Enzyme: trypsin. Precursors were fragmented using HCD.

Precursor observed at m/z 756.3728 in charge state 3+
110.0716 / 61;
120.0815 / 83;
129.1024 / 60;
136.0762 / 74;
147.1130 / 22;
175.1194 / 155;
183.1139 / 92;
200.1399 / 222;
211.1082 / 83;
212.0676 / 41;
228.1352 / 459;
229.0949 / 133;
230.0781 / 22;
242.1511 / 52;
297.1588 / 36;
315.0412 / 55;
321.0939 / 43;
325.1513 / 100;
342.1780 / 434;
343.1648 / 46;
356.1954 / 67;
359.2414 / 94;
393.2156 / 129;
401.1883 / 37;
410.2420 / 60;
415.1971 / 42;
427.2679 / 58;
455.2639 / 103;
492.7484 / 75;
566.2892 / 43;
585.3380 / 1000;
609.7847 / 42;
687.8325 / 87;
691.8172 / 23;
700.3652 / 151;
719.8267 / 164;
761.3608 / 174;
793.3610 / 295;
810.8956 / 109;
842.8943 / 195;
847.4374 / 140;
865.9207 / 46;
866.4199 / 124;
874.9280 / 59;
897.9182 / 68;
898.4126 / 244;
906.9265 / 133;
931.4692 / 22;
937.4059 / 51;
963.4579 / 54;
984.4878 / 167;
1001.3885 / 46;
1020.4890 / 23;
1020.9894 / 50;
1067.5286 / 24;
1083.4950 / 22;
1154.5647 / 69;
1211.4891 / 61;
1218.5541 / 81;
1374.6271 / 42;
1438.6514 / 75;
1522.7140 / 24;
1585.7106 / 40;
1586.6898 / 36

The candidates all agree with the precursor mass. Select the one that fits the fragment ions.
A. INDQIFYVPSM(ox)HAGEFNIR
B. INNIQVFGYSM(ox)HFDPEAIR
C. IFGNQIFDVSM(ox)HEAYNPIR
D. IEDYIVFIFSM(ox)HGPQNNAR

B - INNIQVFGYSM(ox)HFDPEAIR.

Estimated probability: 99%
Fragment matches:
175.1194  y1
359.2414  y3
585.3380  y5
700.3652  y6
847.4374  y7
984.4878  y8
492.7484  y8^2+
1218.5541  y10
609.7847  y10^2+
1438.6514  y12
719.8267  y12^2+
1585.7106  y13
793.3610  y13^2+
842.8943  y14^2+
906.9265  y15^2+
963.4579  y16^2+
1020.4890  y17^2+
228.1352  b2
342.1780  b3
455.2639  b4
1067.5286  y9-CH4SO
1154.5647  y10-CH4SO
687.8325  y12-CH4SO^2+
761.3608  y13-CH4SO^2+
810.8956  y14-CH4SO^2+
874.9280  y15-CH4SO^2+
897.9182  y15-H2O^2+
898.4126  y15-NH3^2+
931.4692  y16-CH4SO^2+
211.1082  b2-NH3
325.1513  b3-NH3
566.2892  b5-NH3
200.1399  a2
427.2679  a4
229.0949  NN internal
242.1511  IQ internal
356.1954  NIQ internal
110.0716  immonium H
120.0815  immonium F
136.0762  immonium Y
1020.9894  y17^2+ M+1